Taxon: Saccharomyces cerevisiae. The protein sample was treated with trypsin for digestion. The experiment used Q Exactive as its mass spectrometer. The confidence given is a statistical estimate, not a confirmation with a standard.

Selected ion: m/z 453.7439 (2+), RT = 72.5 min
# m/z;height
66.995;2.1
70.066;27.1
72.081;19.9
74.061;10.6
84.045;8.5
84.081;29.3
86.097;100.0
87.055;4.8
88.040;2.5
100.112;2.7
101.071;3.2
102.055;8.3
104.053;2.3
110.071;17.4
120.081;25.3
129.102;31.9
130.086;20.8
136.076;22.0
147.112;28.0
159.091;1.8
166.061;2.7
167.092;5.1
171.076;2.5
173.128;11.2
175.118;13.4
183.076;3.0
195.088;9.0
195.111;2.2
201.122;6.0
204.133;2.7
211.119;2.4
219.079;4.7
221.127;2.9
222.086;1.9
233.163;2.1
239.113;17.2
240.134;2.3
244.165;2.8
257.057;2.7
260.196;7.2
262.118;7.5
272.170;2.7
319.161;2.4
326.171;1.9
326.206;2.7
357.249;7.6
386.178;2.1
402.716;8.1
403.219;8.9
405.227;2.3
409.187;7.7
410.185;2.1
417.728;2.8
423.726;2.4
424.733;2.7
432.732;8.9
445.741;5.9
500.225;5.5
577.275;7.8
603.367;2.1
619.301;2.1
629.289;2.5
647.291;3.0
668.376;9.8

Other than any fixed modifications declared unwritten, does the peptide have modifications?
No, nothing to report.

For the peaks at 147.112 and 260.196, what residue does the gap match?
Gap of 113.084 observed, consistent with residue mass 113.084 for leucine or isoleucine (L/I).

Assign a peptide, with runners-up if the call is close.
THFNFIK, probability 99%

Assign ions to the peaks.
147.112 -> y1 | 260.196 -> y2 | 668.376 -> y5 | 403.219 -> y6(2+) | 239.113 -> b2 | 386.178 -> b3 | 500.225 -> b4 | 647.291 -> b5 | 129.102 -> y1-18 | 130.086 -> y1-17 | 74.061 -> a1 | 211.119 -> a2 | 262.118 -> FN internal | 409.187 -> FNF internal | 84.081 -> immonium K-17 | 86.097 -> immonium L/I | 87.055 -> immonium N | 110.071 -> immonium H | 120.081 -> immonium F

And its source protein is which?
Replication factor A protein 1 (RFA1, P22336), residues 298 to 304.

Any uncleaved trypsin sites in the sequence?
None.